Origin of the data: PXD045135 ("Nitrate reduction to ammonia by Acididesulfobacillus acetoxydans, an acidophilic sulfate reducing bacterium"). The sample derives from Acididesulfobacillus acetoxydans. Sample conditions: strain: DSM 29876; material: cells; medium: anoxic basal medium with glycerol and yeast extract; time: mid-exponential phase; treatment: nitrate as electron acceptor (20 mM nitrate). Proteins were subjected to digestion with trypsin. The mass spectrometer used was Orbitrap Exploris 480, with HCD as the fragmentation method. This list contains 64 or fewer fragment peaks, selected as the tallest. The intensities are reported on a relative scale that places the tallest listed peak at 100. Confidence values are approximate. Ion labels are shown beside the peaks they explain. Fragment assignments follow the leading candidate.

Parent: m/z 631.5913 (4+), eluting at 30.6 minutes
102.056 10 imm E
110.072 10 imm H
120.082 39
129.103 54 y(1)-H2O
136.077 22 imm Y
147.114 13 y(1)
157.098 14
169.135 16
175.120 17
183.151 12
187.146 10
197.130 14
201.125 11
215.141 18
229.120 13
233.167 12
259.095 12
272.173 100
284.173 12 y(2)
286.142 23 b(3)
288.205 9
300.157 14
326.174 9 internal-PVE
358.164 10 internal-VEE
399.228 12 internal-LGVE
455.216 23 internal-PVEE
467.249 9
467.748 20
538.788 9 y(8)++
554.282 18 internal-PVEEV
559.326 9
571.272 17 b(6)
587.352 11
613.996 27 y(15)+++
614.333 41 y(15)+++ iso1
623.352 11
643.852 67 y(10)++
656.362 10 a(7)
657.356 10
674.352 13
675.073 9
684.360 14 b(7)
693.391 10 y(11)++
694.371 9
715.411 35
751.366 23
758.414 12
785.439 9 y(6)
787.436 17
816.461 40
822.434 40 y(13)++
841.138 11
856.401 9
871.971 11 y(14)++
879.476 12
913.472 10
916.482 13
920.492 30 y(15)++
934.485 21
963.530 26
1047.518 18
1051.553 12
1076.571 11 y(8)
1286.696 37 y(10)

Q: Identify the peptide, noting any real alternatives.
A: GDLGVEIPVEEVPLYQKEMIHK
ID confidence: near certain, 99%

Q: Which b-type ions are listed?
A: b3, b6 and b7.

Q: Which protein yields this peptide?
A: Pyruvate kinase (DEACI_2592, A0A8S0WZE6), residues 243 to 264.